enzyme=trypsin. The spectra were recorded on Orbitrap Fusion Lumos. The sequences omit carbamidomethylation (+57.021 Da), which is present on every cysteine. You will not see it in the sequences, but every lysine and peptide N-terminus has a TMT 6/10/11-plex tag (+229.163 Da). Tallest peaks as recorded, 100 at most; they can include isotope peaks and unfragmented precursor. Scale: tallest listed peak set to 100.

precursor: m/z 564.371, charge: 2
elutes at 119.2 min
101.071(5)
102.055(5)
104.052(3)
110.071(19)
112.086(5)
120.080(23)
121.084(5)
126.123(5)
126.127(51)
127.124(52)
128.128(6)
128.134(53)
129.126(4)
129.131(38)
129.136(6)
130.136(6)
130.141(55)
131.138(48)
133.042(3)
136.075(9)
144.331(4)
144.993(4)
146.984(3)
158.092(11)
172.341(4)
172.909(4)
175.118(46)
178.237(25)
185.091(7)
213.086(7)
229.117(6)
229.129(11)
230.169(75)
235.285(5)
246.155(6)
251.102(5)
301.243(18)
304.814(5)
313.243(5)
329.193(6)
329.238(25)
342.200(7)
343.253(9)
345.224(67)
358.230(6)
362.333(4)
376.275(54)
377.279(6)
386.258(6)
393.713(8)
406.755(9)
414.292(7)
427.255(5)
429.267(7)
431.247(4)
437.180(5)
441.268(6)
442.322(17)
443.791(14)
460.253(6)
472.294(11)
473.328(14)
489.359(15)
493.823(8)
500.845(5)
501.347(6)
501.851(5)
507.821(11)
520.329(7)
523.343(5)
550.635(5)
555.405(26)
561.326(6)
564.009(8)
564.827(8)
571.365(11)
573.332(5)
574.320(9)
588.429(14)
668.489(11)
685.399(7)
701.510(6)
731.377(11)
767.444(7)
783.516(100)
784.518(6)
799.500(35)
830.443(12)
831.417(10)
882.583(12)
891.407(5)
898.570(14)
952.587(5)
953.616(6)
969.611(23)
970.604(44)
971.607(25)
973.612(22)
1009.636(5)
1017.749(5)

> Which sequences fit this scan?
- VILLDVAR (99%)

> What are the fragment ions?
y1	175.118
y2	246.155
y3	345.224
y4	460.253
y5	573.332
y7	799.500
b1	329.238
b2	442.322
b3	555.405
b4	668.489
b5	783.516
b6	882.583
b7	953.616
y1-NH3	158.092
y2-NH3	229.129
a1	301.243
LLD internal	342.200
LLDV internal	441.268
immonium R-NH3	112.086
whole tag	230.169
reporter ion	126.123
reporter ion	126.127
reporter ion	127.124
reporter ion	128.128
reporter ion	128.134
reporter ion	129.126
reporter ion	129.131
reporter ion	129.136
reporter ion	130.136
reporter ion	130.141
reporter ion	131.138
b5 isotope	784.518

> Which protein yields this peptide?
RAB3 GTPase activating non-catalytic protein subunit 2 (RAB3GAP2, A0ABI7W399), residues 408 to 415.

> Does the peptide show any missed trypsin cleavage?
No missed cleavages.

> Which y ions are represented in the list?
y1, y2, y3, y4, y5 and y7.

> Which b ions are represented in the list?
b1, b2, b3, b4, b5, b6 and b7.